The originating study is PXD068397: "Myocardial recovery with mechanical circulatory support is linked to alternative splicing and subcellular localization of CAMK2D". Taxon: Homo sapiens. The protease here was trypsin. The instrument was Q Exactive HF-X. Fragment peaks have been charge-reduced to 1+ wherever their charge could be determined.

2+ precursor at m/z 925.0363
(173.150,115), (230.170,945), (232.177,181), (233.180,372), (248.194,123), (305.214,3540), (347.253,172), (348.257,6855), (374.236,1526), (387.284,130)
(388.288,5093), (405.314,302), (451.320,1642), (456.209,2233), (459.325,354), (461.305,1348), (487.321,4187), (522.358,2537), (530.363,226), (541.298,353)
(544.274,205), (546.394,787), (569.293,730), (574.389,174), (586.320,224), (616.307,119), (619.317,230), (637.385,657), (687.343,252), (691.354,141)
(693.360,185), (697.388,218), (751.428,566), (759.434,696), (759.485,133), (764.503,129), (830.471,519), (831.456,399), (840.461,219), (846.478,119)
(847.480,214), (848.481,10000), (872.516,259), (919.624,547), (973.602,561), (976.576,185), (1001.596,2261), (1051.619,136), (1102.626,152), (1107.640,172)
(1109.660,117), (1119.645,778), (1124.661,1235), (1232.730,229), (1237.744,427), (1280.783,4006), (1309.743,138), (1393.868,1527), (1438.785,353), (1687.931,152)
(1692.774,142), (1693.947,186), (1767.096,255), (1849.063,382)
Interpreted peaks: 451.320 [y1]; 522.358 [y2]; 637.385 [y3]; 751.428 [y4]; 848.481 [y5]; 1280.783 [y6]; 1393.868 [y7]; 456.209 [b1]; 569.293 [b2]; 1001.596 [b3]; 830.471 [y5-H2O]; 831.456 [y5-NH3]; 541.298 [a2]; 973.602 [a3]; 1849.063 [precursor]; 530.363 [int. K(tmtpro)P]; 546.394 [int. IK(tmtpro)]; 759.434 [int. K(tmtpro)PND]; 305.214 [tag ion]
Peptide: (tmtpro)-C(triox)IK(tmtpro)PNDAK(tmtpro)
Posterior probability: 90%
Modifications: a TMTpro tag on the N-terminus, trioxidation on C1, a TMTpro tag on K3 and a TMTpro tag on K8
Chemical formula: C61[13C]21H140N14[15N]6O24S
Calculated monoisotopic mass: 1848.0597 Da
Precursor error: -0.9 ppm
Intensity explained: 53%
Protein: Unconventional myosin-Ic (MYO1C, O00159)
Protein positions: 625-632
Observed mass: 1848.058 Da
Stretches of unproven order: none